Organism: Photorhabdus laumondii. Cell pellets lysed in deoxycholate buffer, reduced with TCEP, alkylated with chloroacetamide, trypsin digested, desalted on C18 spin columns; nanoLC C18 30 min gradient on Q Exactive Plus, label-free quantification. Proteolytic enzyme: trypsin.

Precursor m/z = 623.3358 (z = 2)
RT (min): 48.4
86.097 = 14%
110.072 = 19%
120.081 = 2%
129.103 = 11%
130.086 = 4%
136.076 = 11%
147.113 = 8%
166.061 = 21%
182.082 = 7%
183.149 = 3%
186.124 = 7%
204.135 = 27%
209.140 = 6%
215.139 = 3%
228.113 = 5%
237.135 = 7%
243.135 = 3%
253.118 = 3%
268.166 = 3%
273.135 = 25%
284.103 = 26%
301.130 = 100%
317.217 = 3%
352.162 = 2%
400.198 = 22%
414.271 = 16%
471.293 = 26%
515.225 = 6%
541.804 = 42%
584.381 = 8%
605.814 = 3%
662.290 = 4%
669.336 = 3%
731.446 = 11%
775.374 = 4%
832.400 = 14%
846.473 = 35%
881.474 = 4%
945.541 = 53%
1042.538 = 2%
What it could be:
- YHVDFLGPLGK	99%
Modifications: none
Chemical formula: C60H88N14O15
Precursor mass error: +1.4 ppm
Explained intensity: 86%
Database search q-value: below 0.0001
Protein: Thiol:disulfide interchange protein (dsbA, A0A6L9JK43)
Protein positions: 78-88
Neutral mass: 1244.657 Da
Order not fixed by the main ion series: none
Marked peaks: y1 = 147.113, y2 = 204.135, y3 = 317.217, y4 = 414.271, y5 = 471.293, y6 = 584.381, y7 = 731.446, y8 = 846.473, y9 = 945.541, y10^2 = 541.804, b2 = 301.130, b3 = 400.198, b4 = 515.225, b5 = 662.290, b6 = 775.374, b7 = 832.400, b9 = 1042.538, y1-18 = 129.103, y1-17 = 130.086, y2-18 = 186.124, a2 = 273.135, int. HV-28 = 209.140, int. HV = 237.135, int. LGP = 268.166, int. HVD = 352.162, imm. L/I = 86.097, imm. H = 110.072, imm. F = 120.081, imm. Y = 136.076